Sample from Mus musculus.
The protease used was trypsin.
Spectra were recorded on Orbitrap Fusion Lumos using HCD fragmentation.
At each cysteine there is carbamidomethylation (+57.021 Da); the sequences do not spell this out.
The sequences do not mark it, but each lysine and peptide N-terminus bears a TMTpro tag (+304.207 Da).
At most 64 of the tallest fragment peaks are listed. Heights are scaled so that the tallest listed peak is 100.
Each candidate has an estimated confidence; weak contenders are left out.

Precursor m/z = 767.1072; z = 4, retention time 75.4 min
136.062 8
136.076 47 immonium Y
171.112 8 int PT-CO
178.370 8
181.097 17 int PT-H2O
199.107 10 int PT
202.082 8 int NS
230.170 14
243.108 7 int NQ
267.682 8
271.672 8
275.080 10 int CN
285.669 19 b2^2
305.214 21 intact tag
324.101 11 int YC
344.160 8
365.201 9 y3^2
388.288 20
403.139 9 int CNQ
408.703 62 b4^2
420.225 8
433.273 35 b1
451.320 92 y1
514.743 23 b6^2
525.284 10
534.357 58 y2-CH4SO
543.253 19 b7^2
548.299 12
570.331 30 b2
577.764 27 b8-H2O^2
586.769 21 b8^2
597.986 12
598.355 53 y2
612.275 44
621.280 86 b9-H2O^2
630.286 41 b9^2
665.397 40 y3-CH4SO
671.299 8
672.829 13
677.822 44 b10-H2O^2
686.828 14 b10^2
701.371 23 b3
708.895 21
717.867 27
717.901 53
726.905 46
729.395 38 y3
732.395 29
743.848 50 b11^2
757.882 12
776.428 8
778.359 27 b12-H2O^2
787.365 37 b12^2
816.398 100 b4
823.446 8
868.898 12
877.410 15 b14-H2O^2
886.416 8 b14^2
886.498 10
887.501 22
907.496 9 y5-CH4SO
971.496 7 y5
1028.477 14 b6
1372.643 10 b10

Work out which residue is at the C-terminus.
Lysine [K].

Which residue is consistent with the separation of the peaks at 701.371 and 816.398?
It works out to 115.027, which fits aspartate (D) (residue mass 115.027).

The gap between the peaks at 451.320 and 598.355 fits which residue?
Peak-to-peak difference 147.035; matches methionine (M) with oxidation, residue mass 147.035.

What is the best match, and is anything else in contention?
QHMDPDGSSINSPTYCNQMM[Oxidation]K (high)